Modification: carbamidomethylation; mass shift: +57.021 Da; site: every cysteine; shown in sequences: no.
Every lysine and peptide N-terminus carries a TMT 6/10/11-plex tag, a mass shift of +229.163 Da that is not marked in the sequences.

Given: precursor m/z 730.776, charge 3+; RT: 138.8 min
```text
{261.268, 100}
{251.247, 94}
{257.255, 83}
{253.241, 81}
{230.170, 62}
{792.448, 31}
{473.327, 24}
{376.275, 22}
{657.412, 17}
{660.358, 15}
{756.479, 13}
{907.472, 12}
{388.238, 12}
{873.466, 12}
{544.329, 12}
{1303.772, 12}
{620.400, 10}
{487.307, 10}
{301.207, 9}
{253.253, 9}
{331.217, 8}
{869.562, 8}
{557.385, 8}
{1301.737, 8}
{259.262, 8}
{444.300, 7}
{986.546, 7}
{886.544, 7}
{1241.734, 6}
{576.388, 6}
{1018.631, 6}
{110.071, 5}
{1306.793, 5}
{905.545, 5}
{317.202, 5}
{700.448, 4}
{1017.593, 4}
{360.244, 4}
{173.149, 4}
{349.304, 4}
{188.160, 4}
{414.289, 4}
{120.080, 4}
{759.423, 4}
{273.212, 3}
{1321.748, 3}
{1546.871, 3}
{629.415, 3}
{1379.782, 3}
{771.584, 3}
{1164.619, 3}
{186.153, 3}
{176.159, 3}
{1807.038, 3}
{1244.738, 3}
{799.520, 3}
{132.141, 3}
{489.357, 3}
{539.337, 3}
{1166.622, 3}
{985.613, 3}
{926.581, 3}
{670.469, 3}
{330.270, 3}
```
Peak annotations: [(376.275, "y1 +K"), (489.357, "y2 +I"), (620.400, "y3 +M"), (792.448, "y5 +GD"), (907.472, "y6 +N[+0.9840]"), (1321.748, "y8 +GK"), (317.202, "b1 +S"), (388.238, "b2 +A"), (487.307, "b3 +V"), (544.329, "b4 +G"), (657.412, "b5 +I"), (756.479, "b6 +V"), (869.562, "b7 +I"), (926.581, "b8 +G"), (360.244, "a2"), (629.415, "a5"), (230.170, "whole tag")]
Suggested sequence: SAVGIVIGKN[+0.9840]GDMIK, high, 99%
Elemental formula: C89[13C]12H175N20[15N]3O27S
Calculated mass: 2189.3062 Da
Matched intensity: 28%
Backbone bonds with an ion: 13 of 14
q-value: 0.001
Organism: Mytilus galloprovincialis

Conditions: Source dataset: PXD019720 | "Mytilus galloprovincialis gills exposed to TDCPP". Sampled organism(s): Mytilus galloprovincialis. Recorded for this sample: run type: fraction series; material: gills; mixed conditions: control, solvent control (acetone) and TDCPP 10 µg/L at 7 and 28 days; extract: high pH reversed-phase peptide fraction; fraction: fraction 6. The proteins were cleaved with trypsin. Data were collected on LTQ Orbitrap Elite.